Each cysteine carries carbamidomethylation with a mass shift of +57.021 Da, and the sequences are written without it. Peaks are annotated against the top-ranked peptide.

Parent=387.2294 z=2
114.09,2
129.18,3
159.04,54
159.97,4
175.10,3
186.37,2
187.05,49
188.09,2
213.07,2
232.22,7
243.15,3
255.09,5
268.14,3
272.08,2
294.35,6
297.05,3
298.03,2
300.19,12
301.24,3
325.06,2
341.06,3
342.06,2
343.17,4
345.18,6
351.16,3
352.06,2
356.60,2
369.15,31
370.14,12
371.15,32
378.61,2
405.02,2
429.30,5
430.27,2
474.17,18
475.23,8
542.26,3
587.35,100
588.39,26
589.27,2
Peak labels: {"175.10": "y1", "232.22": "y2", "345.18": "y3", "474.17": "y4", "587.35": "y5", "294.35": "y5++", "187.05": "b2", "300.19": "b3", "429.30": "b4", "542.26": "b5", "159.04": "a2", "430.27": "b4 isotope", "588.39": "y5 isotope"}
Candidate: SVIELGR, firm, 98%
Modified residues: none
Formula: C33H60N10O11
Calculated monoisotopic mass: 772.4443 Da
Precursor mass error: -0.1 ppm
Bonds covered: 5 of 6
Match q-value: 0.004
From protein: Isoleucine--tRNA ligase, cytoplasmic (IARS1, P41252)
Protein positions: 827-833
Organism: Homo sapiens
Specificity: one end was not made by the enzyme

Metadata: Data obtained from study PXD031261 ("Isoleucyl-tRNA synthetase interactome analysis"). Sample origin: Homo sapiens. Sample details: strain: HEK293T; material: cells (anti-Flag affinity purification eluate); treatment: bait: Flag-tagged IARS1 construct; extract: anti-Flag immunoprecipitation, in-gel trypsin digest. Protease: trypsin. For these measurements the instrument was Orbitrap Fusion Lumos. Low-resolution MS/MS; allow 0.5 m/z on fragment masses.